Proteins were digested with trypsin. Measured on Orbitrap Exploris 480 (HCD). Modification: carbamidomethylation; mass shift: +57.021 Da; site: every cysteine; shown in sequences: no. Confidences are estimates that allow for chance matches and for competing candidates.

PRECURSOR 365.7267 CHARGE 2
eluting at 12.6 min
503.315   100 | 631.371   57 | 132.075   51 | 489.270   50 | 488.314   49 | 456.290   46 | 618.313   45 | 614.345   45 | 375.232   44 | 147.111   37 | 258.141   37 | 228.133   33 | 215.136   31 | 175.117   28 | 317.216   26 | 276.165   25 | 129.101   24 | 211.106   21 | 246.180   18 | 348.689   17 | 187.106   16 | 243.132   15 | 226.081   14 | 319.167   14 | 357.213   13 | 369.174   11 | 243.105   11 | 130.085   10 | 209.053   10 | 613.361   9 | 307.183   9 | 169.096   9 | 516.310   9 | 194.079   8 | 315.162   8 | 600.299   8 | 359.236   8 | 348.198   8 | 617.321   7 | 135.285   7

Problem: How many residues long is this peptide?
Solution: A total of 7 residues.

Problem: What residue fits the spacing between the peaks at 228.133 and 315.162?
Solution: The gap is 87.029, which matches serine (S), residue mass 87.032.

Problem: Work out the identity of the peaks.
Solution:
503.32: y5
631.37: y6
614.35: y6-17
147.11: y1
258.14: internal-SVA
228.13: b2
317.22: y3
129.10: y1-18
211.11: b2-17
246.18: y2
357.21: precursor-17^2
130.09: y1-17
613.36: y6-18
307.18: y6-18^2
315.16: b3

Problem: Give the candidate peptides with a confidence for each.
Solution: VQSVAVK
ID confidence: very strong, 98%

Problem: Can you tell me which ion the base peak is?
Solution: Assignment for m/z 503.315: y5, i.e. the last 5 residues (SVAVK), charge 1+.